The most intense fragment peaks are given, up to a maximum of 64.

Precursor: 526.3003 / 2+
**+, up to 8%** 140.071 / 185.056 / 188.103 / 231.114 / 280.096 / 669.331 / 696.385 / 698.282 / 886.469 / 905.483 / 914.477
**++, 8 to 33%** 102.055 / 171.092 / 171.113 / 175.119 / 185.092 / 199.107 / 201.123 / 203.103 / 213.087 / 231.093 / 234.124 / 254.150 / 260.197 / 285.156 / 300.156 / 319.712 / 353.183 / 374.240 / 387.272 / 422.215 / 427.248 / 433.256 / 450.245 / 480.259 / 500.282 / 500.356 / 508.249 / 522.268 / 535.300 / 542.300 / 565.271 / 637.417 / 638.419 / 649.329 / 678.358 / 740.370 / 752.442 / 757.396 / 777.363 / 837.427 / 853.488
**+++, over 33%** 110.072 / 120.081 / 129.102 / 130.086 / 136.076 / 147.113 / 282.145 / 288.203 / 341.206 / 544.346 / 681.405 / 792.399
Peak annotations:
y1 147.113
y2 260.197
y3 374.240
y5 544.346
y6 681.405
y6²⁺ 341.206
y7 752.442
y8 853.488
y8²⁺ 427.248
b2 199.107
b3 300.156
b5 508.249
b6 565.271
b7 678.358
b8 792.399
b9 905.483
y1-H2O 129.102
y1-NH3 130.086
b3-H2O 282.145
b4-H2O 353.183
a2 171.113
a5 480.259
internal GIN 285.156
internal HGIN 422.215
immonium H 110.072
Likeliest peptide: (+27.99)-GLTAHGINIK (prob. 0.85) / another sequence or form (prob. 0.15)
Error: +3.7 ppm
Intensity explained: 58%
Bonds covered: 8 of 9
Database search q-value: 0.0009
From protein: Probable cysteine--tRNA ligase, mitochondrial (CARS2, Q9HA77)
Residues: 532-541
Precursor neutral mass: 1050.586 Da
Residues the ladder does not order: G1-L2

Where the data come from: Organism: Homo sapiens. The peptides come from proteins digested with trypsin. Mass spectrometer Q Exactive Plus, fragmentation HCD.